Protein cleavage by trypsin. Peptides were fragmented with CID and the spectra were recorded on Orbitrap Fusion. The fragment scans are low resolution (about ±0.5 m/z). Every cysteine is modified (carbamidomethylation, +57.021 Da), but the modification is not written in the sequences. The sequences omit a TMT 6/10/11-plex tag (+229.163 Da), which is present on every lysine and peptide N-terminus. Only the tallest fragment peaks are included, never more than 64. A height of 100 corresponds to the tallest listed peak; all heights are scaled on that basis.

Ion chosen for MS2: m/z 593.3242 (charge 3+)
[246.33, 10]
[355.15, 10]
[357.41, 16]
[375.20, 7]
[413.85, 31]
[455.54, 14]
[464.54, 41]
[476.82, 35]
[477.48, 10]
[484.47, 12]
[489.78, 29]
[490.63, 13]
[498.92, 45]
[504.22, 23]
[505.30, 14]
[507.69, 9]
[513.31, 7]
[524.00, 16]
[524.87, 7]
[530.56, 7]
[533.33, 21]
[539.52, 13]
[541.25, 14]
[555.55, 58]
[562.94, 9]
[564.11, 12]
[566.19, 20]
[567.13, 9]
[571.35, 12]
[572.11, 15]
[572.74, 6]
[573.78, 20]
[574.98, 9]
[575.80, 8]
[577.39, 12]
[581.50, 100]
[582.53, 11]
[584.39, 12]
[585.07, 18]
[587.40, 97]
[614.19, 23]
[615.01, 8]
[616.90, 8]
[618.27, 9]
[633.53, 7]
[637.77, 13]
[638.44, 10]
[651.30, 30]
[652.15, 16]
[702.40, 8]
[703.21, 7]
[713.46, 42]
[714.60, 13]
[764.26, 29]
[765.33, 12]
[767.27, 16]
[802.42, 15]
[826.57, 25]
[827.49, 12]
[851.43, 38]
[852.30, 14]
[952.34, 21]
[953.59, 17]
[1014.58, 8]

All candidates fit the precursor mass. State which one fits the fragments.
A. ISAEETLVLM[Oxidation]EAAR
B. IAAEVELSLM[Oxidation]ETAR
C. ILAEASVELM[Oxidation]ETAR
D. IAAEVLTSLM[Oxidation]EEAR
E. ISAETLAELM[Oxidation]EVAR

D - IAAEVLTSLM[Oxidation]EEAR. Matched b and y ions by option: 2 for A, 6 for B, 1 for C, 15 for D and 3 for E.

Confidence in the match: 99%
Ion assignments: 246.33 [y2]; 375.20 [y3]; 504.22 [y4]; 651.30 [y5]; 764.26 [y6]; 851.43 [y7]; 952.34 [y8]; 476.82 [y8²⁺]; 533.33 [y9²⁺]; 614.19 [b4]; 713.46 [b5]; 826.57 [b6]; 413.85 [b6²⁺]; 464.54 [b7²⁺]; 1014.58 [b8]; 637.77 [b10²⁺]; 702.40 [b11²⁺]; 767.27 [b12²⁺]; 802.42 [b13²⁺]; 498.92 [b8-H2O²⁺]; 555.55 [b9-H2O²⁺]; 587.40 [precursor-H2O³⁺]; 615.01 [b4 M+1]; 652.15 [y5 M+1]; 714.60 [b5 M+1]; 765.33 [y6 M+1]; 827.49 [b6 M+1]; 852.30 [y7 M+1]